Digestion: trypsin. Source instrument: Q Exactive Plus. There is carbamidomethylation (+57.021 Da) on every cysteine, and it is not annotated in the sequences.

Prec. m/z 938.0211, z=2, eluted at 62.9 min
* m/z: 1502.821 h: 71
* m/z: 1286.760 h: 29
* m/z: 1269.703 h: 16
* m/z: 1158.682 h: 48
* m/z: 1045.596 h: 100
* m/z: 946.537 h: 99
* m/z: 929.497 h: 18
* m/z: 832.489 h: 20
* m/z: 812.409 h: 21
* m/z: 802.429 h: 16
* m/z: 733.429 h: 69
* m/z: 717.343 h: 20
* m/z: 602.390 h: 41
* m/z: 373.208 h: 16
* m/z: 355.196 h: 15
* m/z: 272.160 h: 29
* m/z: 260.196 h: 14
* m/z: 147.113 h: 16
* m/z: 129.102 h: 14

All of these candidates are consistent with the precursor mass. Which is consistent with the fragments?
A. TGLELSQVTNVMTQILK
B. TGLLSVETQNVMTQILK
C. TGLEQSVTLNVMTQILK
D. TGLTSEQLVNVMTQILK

The answer is D.

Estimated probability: 99%
Fragment assignments:
147.113	y1
260.196	y2
602.390	y5
733.429	y6
832.489	y7
946.537	y8
1045.596	y9
1158.682	y10
1286.760	y11
1502.821	y13
802.429	y14 2+
272.160	b3
373.208	b4
717.343	b7
929.497	b9
129.102	y1-H2O
1269.703	y11-NH3
355.196	b4-H2O
812.409	b8-H2O